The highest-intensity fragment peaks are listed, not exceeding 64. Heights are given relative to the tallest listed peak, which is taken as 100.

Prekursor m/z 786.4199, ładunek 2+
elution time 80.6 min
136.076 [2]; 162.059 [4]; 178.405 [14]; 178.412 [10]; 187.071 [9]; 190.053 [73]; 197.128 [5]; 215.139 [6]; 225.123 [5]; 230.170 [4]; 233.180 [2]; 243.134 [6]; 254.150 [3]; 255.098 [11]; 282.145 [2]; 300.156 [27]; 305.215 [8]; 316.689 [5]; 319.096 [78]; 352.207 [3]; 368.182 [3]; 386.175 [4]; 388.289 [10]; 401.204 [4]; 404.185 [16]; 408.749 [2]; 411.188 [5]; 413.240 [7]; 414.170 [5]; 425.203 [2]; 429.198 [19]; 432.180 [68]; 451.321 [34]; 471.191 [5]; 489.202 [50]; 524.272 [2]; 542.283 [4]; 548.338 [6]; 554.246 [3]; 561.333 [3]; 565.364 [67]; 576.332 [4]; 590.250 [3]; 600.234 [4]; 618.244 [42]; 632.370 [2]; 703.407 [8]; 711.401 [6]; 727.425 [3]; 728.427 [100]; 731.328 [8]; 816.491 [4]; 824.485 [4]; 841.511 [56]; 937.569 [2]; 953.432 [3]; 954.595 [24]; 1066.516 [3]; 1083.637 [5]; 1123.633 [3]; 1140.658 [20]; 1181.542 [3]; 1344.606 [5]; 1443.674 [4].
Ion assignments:
136.076  imm. Y
162.059  a1
187.071  int. GE
190.053  b1
215.139  int. EL-CO
225.123  int. EL-H2O
243.134  int. EL
255.098  b2-CH4SO
282.145  int. ELG-H2O
300.156  int. ELG
305.215  whole tag
319.096  b2
368.182  b3-CH4SO
404.185  a3
413.240  int. LGEL
414.170  b3-H2O
425.203  b4-CH4SO
429.198  int. ELGE
432.180  b3
451.321  y1
471.191  b4-H2O
489.202  b4
548.338  y2-NH3
554.246  b5-CH4SO
565.364  y2
590.250  a5
600.234  b5-H2O
618.244  b5
711.401  y3-NH3
728.427  y3
731.328  b6
824.485  y4-NH3
841.511  y4
937.569  y5-NH3
954.595  y5
1083.637  y6
1123.633  y7-NH3
1140.658  y7
Interpretation: (+42.01)-M(+15.99)ELGELLYNK(+304.21)
Estimated probability: 99%
Calculated mass: 1570.8237 Da
Bond coverage: 9 of 9
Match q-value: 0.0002
From protein: Dynactin subunit 5 (DCTN5, Q9BTE1)
Measured neutral mass: 1570.825 Da
Order taken from the database: none

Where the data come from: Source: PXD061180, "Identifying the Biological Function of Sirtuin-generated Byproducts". Derived from Homo sapiens. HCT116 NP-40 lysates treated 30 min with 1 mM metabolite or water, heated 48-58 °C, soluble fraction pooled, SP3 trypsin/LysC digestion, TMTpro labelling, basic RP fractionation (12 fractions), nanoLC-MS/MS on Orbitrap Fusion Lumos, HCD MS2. Digestion of the proteins employed trypsin. Recorded with HCD fragmentation (instrument: Orbitrap Fusion Lumos).